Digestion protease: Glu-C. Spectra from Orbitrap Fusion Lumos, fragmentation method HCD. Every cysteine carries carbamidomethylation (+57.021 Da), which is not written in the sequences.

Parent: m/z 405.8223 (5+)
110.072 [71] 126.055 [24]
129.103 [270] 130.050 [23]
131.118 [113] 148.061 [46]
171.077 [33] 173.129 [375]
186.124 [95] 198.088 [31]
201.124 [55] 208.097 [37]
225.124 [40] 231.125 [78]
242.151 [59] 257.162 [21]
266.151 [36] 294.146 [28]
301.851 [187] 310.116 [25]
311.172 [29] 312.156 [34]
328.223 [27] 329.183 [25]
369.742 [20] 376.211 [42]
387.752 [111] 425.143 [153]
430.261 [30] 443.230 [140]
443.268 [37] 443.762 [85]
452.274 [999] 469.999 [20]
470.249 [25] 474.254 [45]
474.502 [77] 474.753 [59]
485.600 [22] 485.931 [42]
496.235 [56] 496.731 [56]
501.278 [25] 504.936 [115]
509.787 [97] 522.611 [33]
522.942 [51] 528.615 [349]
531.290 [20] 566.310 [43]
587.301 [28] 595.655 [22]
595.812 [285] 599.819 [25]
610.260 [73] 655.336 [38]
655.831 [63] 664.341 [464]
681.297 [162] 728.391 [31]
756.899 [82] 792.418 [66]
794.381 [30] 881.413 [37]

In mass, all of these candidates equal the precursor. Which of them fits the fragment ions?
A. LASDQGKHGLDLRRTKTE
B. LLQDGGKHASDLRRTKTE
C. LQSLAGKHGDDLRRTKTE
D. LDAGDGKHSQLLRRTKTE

C: LQSLAGKHGDDLRRTKTE.

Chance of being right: 99%
Peak annotations: 148.061 y1+; 452.274 y7++; 301.851 y7+++; 509.787 y8++; 595.812 y10++; 664.341 y11++; 443.230 y11+++; 728.391 y12++; 485.931 y12+++; 756.899 y13++; 504.936 y13+++; 792.418 y14++; 528.615 y14+++; 566.310 y15+++; 242.151 b2+; 329.183 b3+; 130.050 y1-H2O+; 443.268 y7-H2O++; 443.762 y7-NH3++; 501.278 y8-NH3++; 587.301 y10-NH3++; 655.336 y11-H2O++; 655.831 y11-NH3++; 225.124 b2-NH3+; 311.172 b3-H2O+; 312.156 b3-NH3+; 173.129 int SL-CO; 186.124 int GK; 201.124 int SL; 257.162 int AGK; 310.116 int HGD; 425.143 int HGDD; 110.072 imm H